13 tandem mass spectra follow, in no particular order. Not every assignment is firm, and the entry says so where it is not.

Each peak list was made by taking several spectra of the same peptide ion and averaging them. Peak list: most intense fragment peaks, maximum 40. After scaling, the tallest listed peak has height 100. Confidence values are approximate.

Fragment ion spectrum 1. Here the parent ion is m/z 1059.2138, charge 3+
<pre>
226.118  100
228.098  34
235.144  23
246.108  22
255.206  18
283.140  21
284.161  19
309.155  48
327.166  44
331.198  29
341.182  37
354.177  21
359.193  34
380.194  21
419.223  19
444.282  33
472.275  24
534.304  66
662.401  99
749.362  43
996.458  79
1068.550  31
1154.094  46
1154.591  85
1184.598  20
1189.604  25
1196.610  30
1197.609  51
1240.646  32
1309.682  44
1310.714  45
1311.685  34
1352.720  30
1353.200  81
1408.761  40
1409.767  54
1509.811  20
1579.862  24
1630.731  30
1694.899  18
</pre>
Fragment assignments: internal TSG-H2O 228.098, internal TSG 246.108, b3-H2O 284.161, internal PQT-H2O 309.155, internal PQT 327.166, a4 331.198, b4-H2O 341.182, b4 359.193, a5 444.282, b5 472.275, y4 534.304, y5 662.401, y8 1068.550, y20++ 1154.094, y20++ isotope 1154.591, y21++ 1189.604, y9 1196.610, y10 1309.682, y11 1408.761, y11 isotope 1409.767
Assignment: LTSGLPQTAPVSENSN[Deamidated]AVVIQYQDKPYVR, 50%; or LTSGLPQTAPVSEN[Deamidated]SNAVVIQYQDKPYVR, 40%
Too few site-determining ions to place the modification firmly.
Organism: Escherichia coli

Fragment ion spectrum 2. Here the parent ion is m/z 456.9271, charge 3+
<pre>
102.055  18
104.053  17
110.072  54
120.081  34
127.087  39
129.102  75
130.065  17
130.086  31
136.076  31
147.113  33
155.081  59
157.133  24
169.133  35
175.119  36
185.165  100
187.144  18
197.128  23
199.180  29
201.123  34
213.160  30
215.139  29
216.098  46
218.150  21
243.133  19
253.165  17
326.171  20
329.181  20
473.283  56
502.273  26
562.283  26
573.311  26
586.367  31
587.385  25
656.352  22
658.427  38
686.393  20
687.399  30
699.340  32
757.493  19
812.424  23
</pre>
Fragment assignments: M immonium 104.053, b2-NH3++ 127.087, b3-H2O++ 175.119, b2-NH3 253.165, b6 656.352
Assignment: LRPMTGLDKPVAA, 60%

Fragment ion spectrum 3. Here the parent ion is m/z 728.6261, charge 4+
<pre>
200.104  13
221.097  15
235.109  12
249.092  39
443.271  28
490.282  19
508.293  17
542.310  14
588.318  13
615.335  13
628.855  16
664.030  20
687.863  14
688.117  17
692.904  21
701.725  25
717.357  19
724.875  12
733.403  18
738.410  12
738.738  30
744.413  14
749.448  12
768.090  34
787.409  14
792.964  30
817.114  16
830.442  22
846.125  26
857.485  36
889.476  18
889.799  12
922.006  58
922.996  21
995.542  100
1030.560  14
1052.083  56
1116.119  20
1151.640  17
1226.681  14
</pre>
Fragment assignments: y5 615.335, y12++ 787.409, y22+++ 889.799
Assignment: LMNPN[Deamidated]HYLAVAINYLFQHRPQWGK, 30%; or LMN[Deamidated]PNHYLAVAINYLFQHRPQWGK, 25%
Too few site-determining ions to place the modification firmly.

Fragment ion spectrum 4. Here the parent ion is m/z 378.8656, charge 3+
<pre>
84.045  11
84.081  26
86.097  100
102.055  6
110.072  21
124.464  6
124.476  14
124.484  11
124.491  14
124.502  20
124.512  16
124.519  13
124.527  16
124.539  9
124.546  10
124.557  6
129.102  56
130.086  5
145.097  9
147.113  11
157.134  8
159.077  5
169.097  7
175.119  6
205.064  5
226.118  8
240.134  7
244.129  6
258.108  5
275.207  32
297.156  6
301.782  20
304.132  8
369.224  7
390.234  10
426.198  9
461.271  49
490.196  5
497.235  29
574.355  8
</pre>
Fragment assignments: E-H2O immonium 84.045, K-NH3 immonium 84.081, L/I immonium 86.097, E immonium 102.055, y1-H2O 129.102, y1-NH3 130.086, y1 147.113, b2 205.064, b3-CH4SO 240.134, internal GEA 258.108, y2 275.207, b4-CH4SO 297.156, b3 304.132, y3 390.234, b5-CH4SO 426.198, y4 461.271, b5 490.196, b6-CH4SO 497.235, y5 574.355
Assignment: M[Oxidation]GVGEAIADKK, 99%
Bonds covered: 8 of 10
Organism: Escherichia coli
Residues whose order the peaks leave open: M1-G2, G4-E5

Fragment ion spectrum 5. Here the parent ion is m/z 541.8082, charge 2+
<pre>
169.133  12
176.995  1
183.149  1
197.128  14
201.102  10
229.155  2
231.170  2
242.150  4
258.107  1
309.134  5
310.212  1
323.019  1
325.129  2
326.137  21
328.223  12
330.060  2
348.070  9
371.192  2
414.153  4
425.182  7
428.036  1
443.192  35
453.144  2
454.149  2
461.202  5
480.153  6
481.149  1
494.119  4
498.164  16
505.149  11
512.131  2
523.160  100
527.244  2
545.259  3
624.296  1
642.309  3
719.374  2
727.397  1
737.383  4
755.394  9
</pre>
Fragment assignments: y2 231.170, b2 242.150, y3-H2O 310.212, y3 328.223, b3 371.192, b5-H2O 527.244, b5 545.259, b6-H2O 624.296, b6 642.309, a7 727.397, b7-H2O 737.383, b7 755.394
Assignment: LQESSPLPVL, 90%
Bonds covered: 6 of 9
Organism: Escherichia coli
Residues whose order the peaks leave open: L1-Q2, V9-L10

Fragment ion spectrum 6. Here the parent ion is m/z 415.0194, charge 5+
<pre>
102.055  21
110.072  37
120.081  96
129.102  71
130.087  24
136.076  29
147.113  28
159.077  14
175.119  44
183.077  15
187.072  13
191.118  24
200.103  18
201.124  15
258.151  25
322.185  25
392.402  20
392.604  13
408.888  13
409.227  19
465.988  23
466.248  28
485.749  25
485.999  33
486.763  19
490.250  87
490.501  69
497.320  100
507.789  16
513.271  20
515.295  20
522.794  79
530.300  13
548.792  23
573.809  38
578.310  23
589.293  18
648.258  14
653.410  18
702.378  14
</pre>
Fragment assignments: E immonium 102.055, H immonium 110.072, y1 175.119, y4++ 258.151, y17^5 392.402, y17^5 isotope 392.604, y4 515.295
Assignment: LPTDRVHVHVEEGSPKDR, 60%

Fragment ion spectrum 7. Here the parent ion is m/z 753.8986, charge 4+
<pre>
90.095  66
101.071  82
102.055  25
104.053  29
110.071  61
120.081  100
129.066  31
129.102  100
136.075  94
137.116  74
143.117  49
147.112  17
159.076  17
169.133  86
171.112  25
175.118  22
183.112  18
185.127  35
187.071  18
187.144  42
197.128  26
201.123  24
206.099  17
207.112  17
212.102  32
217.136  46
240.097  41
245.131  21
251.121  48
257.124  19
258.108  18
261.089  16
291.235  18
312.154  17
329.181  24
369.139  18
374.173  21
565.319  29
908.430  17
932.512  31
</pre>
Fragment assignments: Q immonium 101.071, E immonium 102.055, M immonium 104.053, H immonium 110.071, F immonium 120.081, y1-H2O 129.102, y1 147.112, y2-NH3 201.123, a2 251.121, y3-H2O 329.181, y17++ 932.512
Assignment: MFQQEVTITAPNGLHTRPAAQFVKEAK, 60%

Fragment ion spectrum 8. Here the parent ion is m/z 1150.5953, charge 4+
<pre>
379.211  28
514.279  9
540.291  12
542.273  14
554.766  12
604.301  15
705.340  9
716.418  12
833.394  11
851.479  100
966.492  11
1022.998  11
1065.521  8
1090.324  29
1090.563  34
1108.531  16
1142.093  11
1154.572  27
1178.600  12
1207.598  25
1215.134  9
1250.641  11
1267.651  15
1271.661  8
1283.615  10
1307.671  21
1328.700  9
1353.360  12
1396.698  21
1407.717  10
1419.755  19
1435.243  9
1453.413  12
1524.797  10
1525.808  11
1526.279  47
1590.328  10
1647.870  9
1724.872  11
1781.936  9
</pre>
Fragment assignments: b3 379.211, a4 514.279, y4 540.291, b4 542.273, b8++ 554.766, b9++ 604.301, b5 705.340, b6 833.394, y7 851.479, y8 966.492, y37++++ 1090.324, y37++++ isotope 1090.563, b8 1108.531, b19-NH3++ 1142.093, y10 1154.572, b9 1207.598, b20++ 1215.134, y11-NH3 1250.641, y11 1267.651, b21++ 1271.661, y23++ 1328.700, y35+++ 1353.360, y12 1396.698, y36+++ 1407.717, b11 1419.755, y37+++ 1453.413, y13 1524.797, y13 isotope 1525.808, y16 1781.936
Assignment: LQHYYQFQVVIKPSPDN[Deamidated]IQELYLGSLKELGMDPTIHDIR, 99%
Bonds covered: 19 of 38
Organism: Escherichia coli
Residues whose order the peaks leave open: L1-Q2, F7-Q8, V10-I11, K12-D16, N17-E20, Y22-L23, G24-L26, G30-M31, P33-I35, H36-R39

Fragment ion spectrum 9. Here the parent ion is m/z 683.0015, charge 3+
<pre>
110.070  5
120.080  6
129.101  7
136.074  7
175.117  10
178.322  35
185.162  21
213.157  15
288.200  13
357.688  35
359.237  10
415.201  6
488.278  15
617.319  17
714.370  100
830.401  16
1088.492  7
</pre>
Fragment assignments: y1 175.117, a2 185.162, b2 213.157, y2 288.200, y6++ 357.688, y3 359.237, y7++ 415.201, y4 488.278, y5 617.319, y6 714.370
Assignment: LVIEM[Oxidation]ETN[Deamidated]GTIDPEEAIR, 90%
Bonds covered: 8 of 17
Organism: Escherichia coli
Residues whose order the peaks leave open: L1-V2, I3-I11

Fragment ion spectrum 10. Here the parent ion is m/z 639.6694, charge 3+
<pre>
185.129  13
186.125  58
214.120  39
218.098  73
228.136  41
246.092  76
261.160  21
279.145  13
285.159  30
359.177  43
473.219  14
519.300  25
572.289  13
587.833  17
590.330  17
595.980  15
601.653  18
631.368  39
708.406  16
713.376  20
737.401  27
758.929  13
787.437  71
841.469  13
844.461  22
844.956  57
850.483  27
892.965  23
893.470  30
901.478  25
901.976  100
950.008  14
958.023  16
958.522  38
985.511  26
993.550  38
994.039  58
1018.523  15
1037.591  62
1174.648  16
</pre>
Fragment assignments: y5++ 279.145, y10++ 519.300, y11++ 587.833, y13++ 708.406, y7 713.376, y14++ 758.929, y15++ 787.437, y8 841.469, y16++ 844.956, y17-H2O++ 893.470, y10 1037.591, y11 1174.648
Assignment: LN[Deamidated]N[Deamidated]GTLQHPVKGVHTGSR, 99%
Bonds covered: 9 of 17
Organism: Escherichia coli
Residues whose order the peaks leave open: L1-N2, L6-Q7, P9-V10, G12-V13, H14-R18

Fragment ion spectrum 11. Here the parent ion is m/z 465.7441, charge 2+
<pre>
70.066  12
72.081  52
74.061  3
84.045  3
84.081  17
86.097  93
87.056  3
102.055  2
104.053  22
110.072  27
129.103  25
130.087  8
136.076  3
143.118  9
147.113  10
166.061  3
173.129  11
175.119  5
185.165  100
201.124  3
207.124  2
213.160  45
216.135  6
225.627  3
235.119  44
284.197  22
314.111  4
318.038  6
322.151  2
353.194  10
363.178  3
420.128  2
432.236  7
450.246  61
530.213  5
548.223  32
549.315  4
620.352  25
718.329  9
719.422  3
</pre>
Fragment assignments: P immonium 70.066, V immonium 72.081, K-NH3 immonium 84.081, L/I immonium 86.097, H immonium 110.072, y1-H2O 129.103, y1-NH3 130.087, y1 147.113, a2 185.165, internal PH-CO 207.124, b2 213.160, y2-H3PO4 216.135, y4-H3PO4++ 225.627, internal PH 235.119, b3 284.197, y2 314.111, y3-H3PO4 353.194, y4-H3PO4 450.246, y4-H2O 530.213, y4 548.223, y5-H3PO4 549.315, y6-H3PO4 620.352, y6 718.329, y7-H3PO4 719.422
Assignment: LVAVPHS[Phospho]K, 99%
Bonds covered: 5 of 7
Organism: Escherichia coli
Residues whose order the peaks leave open: L1-V2, P5-H6

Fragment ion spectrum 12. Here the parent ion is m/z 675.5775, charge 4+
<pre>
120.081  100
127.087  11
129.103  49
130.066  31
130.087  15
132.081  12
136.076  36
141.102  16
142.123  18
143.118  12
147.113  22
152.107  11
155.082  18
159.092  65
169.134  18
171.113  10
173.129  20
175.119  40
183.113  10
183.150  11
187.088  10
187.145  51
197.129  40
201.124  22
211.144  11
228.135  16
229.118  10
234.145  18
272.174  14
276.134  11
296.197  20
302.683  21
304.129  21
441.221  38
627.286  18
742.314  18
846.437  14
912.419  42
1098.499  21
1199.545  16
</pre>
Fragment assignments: W immonium 159.092, y1 175.119, a2 187.145, b2-H2O 197.129, y3 441.221, y5 627.286, y6 742.314, y8 912.419, y9 1098.499, y10 1199.545
Assignment: LTLNSKPM[Oxidation]DGWQITWGLDADHER, 90%
Bonds covered: 7 of 22
Residues whose order the peaks leave open: L1-I13, G16-L17, A19-D20, H21-E22

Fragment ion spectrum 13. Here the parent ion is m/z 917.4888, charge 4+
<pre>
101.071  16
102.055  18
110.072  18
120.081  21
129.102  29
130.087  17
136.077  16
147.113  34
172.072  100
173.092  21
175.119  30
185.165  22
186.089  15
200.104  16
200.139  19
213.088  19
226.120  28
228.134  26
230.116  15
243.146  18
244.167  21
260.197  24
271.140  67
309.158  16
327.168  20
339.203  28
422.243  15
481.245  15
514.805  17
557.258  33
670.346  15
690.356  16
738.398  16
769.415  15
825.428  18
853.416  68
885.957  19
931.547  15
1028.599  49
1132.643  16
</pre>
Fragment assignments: E immonium 102.055, y1-H2O 129.102, y1-NH3 130.087, y1 147.113, y2 260.197, y23+++ 825.428, y10 1132.643
Assignment: LLPVIDSLDRALEVADKANPDMSAMVEGIELTLK, 60%

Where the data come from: Derived from Escherichia coli. Fragment ions were generated by HCD.